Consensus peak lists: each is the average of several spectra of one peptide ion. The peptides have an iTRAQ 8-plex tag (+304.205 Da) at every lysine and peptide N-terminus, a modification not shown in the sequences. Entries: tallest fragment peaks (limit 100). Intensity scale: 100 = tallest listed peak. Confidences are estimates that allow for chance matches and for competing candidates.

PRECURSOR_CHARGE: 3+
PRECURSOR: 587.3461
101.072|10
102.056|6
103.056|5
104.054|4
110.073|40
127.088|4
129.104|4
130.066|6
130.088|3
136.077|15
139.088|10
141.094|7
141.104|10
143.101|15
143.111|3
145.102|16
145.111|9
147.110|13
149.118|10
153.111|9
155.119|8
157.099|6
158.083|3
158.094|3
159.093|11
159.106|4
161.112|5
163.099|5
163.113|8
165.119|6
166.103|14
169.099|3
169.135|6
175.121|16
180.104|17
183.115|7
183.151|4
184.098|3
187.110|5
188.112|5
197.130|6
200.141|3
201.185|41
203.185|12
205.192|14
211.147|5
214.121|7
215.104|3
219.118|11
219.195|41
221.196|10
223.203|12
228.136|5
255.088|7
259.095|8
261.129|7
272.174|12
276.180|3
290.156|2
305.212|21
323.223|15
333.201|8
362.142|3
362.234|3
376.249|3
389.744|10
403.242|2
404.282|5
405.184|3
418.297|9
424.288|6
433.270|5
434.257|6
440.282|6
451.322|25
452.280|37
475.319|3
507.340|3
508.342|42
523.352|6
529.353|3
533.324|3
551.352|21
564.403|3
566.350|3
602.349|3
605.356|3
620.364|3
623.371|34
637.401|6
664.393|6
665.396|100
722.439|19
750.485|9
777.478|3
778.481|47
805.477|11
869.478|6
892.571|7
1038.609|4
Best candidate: FVNILM[Oxidation]VDGK 0.99
Formula: C66[13C]14H134N18[15N]2O21S | Calculated mass: 1759.0164 Da | Intensity explained: 38% | Bonds covered: 9 of 9 | Order not fixed by the main ion series: none
Assigned peaks: 104.054 immonium M | 305.212 tag ion | 362.142 internal M[Oxidation]VD | 424.288 a1 | 440.282 internal VNIL | 451.322 y1 | 452.280 b1 | 508.342 y2 | 551.352 b2 | 605.356 y3-H2O | 623.371 y3 | 637.401 a3 | 665.396 b3 | 722.439 y4 | 750.485 a4 | 778.481 b4 | 805.477 y5-CH4SO | 869.478 y5 | 1038.609 b6

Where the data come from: Source species: Escherichia coli. Fragmentation type: HCD.